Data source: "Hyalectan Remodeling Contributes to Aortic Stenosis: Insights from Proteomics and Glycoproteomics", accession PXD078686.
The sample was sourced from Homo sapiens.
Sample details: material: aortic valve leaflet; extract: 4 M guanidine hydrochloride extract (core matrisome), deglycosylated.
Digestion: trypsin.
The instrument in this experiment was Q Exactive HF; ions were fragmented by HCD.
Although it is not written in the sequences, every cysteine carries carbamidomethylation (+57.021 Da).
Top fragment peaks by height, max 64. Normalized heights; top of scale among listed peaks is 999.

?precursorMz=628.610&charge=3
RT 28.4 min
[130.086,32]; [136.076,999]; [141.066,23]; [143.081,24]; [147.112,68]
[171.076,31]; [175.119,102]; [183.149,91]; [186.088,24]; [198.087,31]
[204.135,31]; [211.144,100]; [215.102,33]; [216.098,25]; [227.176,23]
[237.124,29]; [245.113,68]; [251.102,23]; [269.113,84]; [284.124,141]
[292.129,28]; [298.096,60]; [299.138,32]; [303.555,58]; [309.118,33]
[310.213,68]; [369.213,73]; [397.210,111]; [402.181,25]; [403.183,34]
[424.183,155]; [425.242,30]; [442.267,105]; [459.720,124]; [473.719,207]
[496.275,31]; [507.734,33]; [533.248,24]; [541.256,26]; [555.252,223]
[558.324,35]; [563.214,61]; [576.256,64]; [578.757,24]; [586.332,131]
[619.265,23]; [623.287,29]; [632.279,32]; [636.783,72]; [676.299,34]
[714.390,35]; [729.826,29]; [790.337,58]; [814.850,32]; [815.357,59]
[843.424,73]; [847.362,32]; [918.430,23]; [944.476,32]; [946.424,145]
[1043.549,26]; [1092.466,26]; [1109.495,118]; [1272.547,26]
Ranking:
- CHAGHLNGVYYQGGTYS, 0.99
Modifications: only the fixed ones
Monoisotopic mass: 1882.8057 Da
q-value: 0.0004
Protein: Fibrinogen gamma chain (FGG, P02679)
Residues: 365-381
Taxon: Homo sapiens
Measured neutral mass: 1882.808 Da
Termini: one end was not made by the enzyme
Marked peaks: 136.076 -> imm(Y), 186.088 -> int QG, 198.087 -> int GGT-H2O, 216.098 -> int GGT, 251.102 -> y2-H2O, 269.113 -> y2, 292.129 -> int YQ, 298.096 -> b2, 403.183 -> int HAGH, 424.183 -> b8^2, 473.719 -> b9^2, 555.252 -> b10^2, 563.214 -> b5, 636.783 -> b11^2, 676.299 -> b6, 729.826 -> y13^2, 790.337 -> b7, 847.362 -> b8, 918.430 -> a9, 946.424 -> b9, 1092.466 -> b10-NH3, 1109.495 -> b10, 1272.547 -> b11